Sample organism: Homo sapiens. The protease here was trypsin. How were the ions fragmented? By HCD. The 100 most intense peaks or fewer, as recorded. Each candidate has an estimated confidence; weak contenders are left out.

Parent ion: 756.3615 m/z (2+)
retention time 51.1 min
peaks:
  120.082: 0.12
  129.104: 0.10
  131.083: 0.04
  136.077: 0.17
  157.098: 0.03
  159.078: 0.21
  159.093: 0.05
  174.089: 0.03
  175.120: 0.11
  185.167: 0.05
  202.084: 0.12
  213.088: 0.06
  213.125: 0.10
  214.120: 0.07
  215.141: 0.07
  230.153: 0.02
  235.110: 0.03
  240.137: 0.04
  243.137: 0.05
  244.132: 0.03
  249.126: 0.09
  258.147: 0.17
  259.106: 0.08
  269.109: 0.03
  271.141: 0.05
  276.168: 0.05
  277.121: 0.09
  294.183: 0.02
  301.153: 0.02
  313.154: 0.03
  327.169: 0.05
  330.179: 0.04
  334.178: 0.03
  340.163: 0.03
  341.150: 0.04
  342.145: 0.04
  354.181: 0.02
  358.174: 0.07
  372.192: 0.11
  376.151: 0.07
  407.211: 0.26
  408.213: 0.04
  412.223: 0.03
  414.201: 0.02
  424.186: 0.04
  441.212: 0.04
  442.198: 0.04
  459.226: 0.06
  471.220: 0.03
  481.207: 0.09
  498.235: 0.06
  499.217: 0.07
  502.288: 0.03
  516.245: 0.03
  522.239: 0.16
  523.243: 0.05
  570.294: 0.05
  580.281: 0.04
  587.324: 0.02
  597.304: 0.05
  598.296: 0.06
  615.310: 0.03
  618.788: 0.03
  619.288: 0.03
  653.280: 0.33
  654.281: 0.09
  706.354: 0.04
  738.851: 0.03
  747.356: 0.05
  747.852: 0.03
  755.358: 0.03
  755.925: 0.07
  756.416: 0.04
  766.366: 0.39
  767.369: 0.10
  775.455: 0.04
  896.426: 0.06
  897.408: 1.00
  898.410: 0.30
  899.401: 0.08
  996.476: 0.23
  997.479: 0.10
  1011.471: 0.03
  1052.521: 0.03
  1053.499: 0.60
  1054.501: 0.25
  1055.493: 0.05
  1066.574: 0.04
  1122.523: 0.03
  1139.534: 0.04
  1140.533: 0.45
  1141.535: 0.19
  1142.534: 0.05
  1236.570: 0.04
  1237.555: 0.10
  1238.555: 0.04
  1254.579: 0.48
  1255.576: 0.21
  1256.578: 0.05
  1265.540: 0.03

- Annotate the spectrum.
  175.120 y1, 276.168 y2, 407.211 y3, 522.239 y4, 653.280 y5, 766.366 y6, 897.408 y7, 996.476 y8, 1053.499 y9, 1140.533 y10, 1254.579 y11, 159.078 b2, 258.147 b3, 372.192 b4, 459.226 b5, 516.245 b6, 615.310 b7, 1122.523 y10-18, 1236.570 y11-18, 1237.555 y11-17, 618.788 y11-18^2, 240.137 b3-18, 354.181 b4-18, 441.212 b5-18, 442.198 b5-17, 498.235 b6-18, 499.217 b6-17, 597.304 b7-18, 131.083 a2, 230.153 a3, 587.324 a7, 747.356 prec-18^2, 129.104 internal GV-28, 157.098 internal GV, 174.089 internal NS-28, 202.084 internal NS, 214.120 internal VN, 244.132 internal SGV, 259.106 internal NSG, 271.141 internal GVN, 301.153 internal VNS, 358.174 internal GVNS, 408.213 y3+i, 523.243 y4+i, 619.288 y11-18^2+i, 654.281 y5+i, 747.852 prec-18^2+i, 767.369 y6+i, 898.410 y7+i, 997.479 y8+i, 1054.501 y9+i, 1141.535 y10+i, 1142.534 y10+2i, 1238.555 y11-17+i, 1255.576 y11+i, 1256.578 y11+2i

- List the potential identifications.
  TGVNSGVMLMN[+0.9840]MTR (confidence 0.99)

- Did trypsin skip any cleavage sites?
  No, none.

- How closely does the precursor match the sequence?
  Since the calculated m/z is 756.3544, the error works out to +9.4 ppm.

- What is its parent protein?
  Glucoside xylosyltransferase 1 (GXYLT1, Q4G148), residues 268 to 281.